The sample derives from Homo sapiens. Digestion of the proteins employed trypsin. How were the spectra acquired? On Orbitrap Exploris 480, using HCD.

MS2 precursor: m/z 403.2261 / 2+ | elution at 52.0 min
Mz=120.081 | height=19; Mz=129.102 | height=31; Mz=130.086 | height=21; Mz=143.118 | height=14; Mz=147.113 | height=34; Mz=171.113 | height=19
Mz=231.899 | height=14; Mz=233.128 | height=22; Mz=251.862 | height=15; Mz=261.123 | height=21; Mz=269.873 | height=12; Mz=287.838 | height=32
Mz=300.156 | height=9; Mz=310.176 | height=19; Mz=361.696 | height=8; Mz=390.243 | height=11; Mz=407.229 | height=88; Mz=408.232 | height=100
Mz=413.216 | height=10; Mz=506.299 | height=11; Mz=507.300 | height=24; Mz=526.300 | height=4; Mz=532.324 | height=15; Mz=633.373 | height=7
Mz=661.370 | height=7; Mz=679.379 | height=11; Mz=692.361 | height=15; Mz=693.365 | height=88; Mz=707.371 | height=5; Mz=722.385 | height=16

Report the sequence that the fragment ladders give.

The 2+ precursor at m/z 403.2261 corresponds to a neutral mass of 804.438 Da.

y series read C-terminus first; origin at water plus a proton (19.018):
y1 147.113: +128.095 = K
y2 310.176: +163.063 = Y
y3 407.229: +97.053 = P
y4 506.299: +99.070 = V
y(n) 692.361: +186.062 = a gap, perhaps W, or A + D, or E + G
Intact peptide (MH+) less the final y ion: 113.08 = L/I

b series read N-terminus first; origin at a proton (1.007):
b2 171.113: +170.106 = a gap, perhaps A + V, or G + L/I
b3 300.156: +129.043 = E

Joining the ladders at b 171.113 and y 692.361: 57.02 = G

The matched peptide reads LGEVPYK and has a calculated mass of 804.438 Da. Telling L from I takes more than these masses.

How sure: 99%
Annotated peaks: {"y1+": 147.113, "y2+": 310.176, "y3+": 407.229, "y4+": 506.299, "y6+": 692.361, "b2+": 171.113, "b3+": 300.156, "y1-H2O+": 129.102, "y1-NH3+": 130.086, "a2+": 143.118}